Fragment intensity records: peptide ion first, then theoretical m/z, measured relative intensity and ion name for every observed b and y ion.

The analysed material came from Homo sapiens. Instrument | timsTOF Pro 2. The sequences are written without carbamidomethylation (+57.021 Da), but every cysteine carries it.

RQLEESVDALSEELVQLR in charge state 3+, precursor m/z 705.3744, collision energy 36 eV
416.262, 43% = y3; 479.235, 49% = b8²⁺; 515.330, 57% = y4; 527.294, 100% = b4; 628.414, 52% = y5; 743.368, 16% = b6; 743.855, 71% = b13²⁺; 757.457, 64% = y6
842.437, 61% = b7; 886.499, 25% = y7; 957.464, 27% = b8; 970.502, 62% = b17²⁺; 973.531, 45% = y8; 979.508, 60% = y17²⁺; 1028.501, 41% = b9; 1086.615, 55% = y9
1141.585, 84% = b10; 1228.617, 10% = b11; 1486.702, 45% = b13

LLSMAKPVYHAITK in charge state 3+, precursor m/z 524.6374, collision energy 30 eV
361.245, 36% = y3; 432.282, 57% = y4; 464.766, 50% = y8²⁺; 564.332, 72% = y10²⁺; 569.341, 63% = y5; 606.334, 100% = b11²⁺; 673.368, 38% = y12²⁺; 729.911, 78% = y13²⁺
732.404, 21% = y6; 831.472, 26% = y7; 928.525, 57% = y8

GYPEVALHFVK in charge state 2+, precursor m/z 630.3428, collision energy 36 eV
393.250, 95% = y3; 447.187, 42% = b4; 530.309, 39% = y4; 546.256, 28% = b5; 643.393, 100% = y5; 714.430, 64% = y6; 813.498, 59% = y7; 942.541, 47% = y8
1014.504, 17% = b9; 1039.594, 44% = y9

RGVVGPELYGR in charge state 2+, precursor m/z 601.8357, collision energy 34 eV
469.288, 100% = b5; 695.383, 73% = b7; 734.383, 47% = y6; 791.405, 18% = y7; 808.468, 65% = b8; 890.473, 41% = y8